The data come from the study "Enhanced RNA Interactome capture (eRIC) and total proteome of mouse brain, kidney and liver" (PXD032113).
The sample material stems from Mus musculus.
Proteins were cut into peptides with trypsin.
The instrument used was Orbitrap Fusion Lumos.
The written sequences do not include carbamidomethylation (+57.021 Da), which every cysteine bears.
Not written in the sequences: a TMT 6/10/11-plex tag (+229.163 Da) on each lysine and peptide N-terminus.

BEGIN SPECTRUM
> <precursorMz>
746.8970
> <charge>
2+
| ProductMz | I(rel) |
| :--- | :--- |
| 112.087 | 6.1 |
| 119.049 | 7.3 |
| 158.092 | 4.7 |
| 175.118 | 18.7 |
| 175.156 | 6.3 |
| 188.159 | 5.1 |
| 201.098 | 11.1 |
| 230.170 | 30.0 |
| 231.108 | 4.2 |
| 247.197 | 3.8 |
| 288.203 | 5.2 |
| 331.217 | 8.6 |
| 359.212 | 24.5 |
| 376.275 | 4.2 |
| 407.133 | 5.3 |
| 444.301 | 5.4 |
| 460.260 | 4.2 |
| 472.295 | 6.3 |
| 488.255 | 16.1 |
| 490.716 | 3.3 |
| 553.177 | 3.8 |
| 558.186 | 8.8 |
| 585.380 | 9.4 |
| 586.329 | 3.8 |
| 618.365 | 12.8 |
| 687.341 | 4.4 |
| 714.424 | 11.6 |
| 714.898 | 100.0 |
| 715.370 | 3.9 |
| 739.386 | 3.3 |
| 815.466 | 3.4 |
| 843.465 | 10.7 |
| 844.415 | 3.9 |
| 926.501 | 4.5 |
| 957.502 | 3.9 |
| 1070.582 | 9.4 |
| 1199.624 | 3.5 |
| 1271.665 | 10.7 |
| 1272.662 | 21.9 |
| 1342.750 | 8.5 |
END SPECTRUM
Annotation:
175.118  y1
288.203  y2
359.212  b1
472.295  b2
585.380  b3
714.424  b4
843.465  b5
158.092  y1-NH3
586.329  y5-CH4SO
715.370  y6-CH4SO
844.415  y7-CH4SO
957.502  y8-CH4SO
1070.582  y9-CH4SO
926.501  b6-CH4SO
331.217  a1
444.301  a2
815.466  a5
714.898  precursor-CH4SO++
112.087  immonium R-NH3
230.170  tag ion
Leading candidate: ELLEEM(+15.99)QSLR, 99%
Molecular formula: C60[13C]4H110N15[15N]O22S
Mass error: -0.8 ppm
Source protein: Serine/threonine-protein kinase MRCK beta (Cdc42bpb, Q7TT50)
Protein positions: 920-929
Organism: Mus musculus
Measured neutral mass: 1491.779 Da